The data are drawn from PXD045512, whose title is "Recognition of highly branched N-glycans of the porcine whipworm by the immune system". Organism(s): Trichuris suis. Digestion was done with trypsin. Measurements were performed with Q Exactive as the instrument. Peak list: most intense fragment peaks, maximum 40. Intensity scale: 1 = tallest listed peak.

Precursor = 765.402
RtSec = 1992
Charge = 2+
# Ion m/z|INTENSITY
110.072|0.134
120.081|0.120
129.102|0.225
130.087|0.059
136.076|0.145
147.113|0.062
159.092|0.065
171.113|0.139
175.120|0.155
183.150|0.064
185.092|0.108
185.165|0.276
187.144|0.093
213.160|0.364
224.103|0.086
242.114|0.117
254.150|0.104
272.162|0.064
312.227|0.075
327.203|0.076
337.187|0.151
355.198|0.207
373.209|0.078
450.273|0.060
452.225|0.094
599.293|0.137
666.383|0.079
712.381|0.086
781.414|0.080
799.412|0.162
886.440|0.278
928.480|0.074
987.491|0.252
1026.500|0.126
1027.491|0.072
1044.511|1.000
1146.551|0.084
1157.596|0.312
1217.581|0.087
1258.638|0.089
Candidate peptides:
1) LGTTLGTSSLFYNR [confident]
Calculated monoisotopic mass: 1528.7886 Da
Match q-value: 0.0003
Observed mass: 1528.789 Da
Order taken from the database: L1-G2, Y12-N13
What each peak is: 120.08 Imm-F, 136.08 Imm-Y, 171.11 b2, 175.12 y1, 254.15 b3-H2O, 272.16 b3, 355.20 b4-H2O, 373.21 b4, 452.23 y3, 599.29 y4, 712.38 y5, 799.41 y6, 886.44 y7, 987.49 y8, 1026.50 y9-H2O, 1027.49 y9-NH3, 1044.51 y9, 1157.60 y10, 1258.64 y11